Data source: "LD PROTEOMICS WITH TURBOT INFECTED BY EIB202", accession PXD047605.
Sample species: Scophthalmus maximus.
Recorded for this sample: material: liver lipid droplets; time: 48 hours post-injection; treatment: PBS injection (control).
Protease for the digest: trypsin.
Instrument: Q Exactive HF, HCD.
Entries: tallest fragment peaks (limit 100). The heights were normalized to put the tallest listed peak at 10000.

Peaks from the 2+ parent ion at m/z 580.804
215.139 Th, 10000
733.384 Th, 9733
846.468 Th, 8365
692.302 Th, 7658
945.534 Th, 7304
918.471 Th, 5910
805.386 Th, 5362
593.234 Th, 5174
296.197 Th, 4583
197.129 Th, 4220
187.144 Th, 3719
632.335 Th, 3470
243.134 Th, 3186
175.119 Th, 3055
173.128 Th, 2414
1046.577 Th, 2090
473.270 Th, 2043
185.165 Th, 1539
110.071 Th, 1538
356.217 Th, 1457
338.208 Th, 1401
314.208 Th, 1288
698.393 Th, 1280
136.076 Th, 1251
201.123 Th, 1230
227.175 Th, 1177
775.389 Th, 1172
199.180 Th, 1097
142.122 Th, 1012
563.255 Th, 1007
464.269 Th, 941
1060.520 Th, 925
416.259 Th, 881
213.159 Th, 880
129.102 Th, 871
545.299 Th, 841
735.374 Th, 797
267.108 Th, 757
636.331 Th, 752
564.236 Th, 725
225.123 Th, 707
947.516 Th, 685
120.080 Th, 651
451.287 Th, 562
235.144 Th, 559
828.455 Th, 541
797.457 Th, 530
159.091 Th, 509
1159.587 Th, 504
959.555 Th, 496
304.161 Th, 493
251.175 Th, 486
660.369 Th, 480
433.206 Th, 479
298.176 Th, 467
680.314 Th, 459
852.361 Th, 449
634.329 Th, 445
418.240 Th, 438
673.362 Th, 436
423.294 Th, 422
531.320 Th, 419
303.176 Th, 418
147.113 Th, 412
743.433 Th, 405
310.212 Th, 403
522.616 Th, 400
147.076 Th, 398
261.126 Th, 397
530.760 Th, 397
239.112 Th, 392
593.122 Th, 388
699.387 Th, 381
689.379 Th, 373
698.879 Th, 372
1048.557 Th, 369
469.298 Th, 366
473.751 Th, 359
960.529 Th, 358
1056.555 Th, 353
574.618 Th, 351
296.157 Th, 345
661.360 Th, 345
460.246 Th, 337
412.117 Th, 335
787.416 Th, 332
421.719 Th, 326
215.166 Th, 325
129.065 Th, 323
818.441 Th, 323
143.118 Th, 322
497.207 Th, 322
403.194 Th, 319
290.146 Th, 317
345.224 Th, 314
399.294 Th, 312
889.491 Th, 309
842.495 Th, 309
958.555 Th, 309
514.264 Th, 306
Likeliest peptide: EILLVC(+57.02)EER (0.99)
Molecular formula: C49H85N13O17S
Calculated monoisotopic mass: 1159.5907 Da
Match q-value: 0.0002
Residues whose order the peaks leave open: E1-I2
What each peak is:
175.119  y1
304.161  y2
433.206  y3
593.234  y4
692.302  y5
805.386  y6
403.194  y6²⁺
918.471  y7
243.134  b2
356.217  b3
469.298  b4
225.123  b2-H2O
338.208  b3-H2O
451.287  b4-H2O
215.139  a2
Another precursor seems to contribute: ITVLTSELQR [z=2] - y2 303.176, b3 314.208, y3 416.259, y5 632.335, y6 733.384, y7 846.468, y8 945.534, y9 1046.577